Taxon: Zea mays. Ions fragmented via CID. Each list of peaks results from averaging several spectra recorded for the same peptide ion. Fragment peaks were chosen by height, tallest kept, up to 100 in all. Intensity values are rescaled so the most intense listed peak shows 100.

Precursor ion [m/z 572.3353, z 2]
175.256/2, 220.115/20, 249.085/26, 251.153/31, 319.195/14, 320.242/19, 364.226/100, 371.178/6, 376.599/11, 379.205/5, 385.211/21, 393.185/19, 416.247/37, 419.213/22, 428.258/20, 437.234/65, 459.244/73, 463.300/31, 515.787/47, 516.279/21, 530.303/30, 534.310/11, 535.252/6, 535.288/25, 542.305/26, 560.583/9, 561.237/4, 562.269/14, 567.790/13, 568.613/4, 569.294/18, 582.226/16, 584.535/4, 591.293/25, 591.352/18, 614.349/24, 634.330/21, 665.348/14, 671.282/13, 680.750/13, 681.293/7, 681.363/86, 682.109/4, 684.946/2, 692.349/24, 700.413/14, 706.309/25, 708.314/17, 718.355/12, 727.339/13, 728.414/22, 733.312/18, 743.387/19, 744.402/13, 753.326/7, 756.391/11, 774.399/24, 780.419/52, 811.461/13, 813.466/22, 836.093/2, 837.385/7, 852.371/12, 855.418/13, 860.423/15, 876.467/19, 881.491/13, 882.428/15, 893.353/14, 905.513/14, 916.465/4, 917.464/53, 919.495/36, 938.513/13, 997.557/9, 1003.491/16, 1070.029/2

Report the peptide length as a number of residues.
It contains 10 residues.

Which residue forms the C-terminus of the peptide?
K (lysine).

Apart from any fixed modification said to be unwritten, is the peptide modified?
The answer is no.

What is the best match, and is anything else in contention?
#1 LLHVQHPTAK (99%)

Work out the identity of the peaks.
y3 (319.195), b3 (364.226), y4 (416.247), y8^2 (459.244), b4 (463.300), y9^2 (515.787), y5-18 (535.288), b5 (591.352), y6 (681.363), a6 (700.413), b6 (728.414), y7 (780.419), y8 (917.464), b9 (997.557)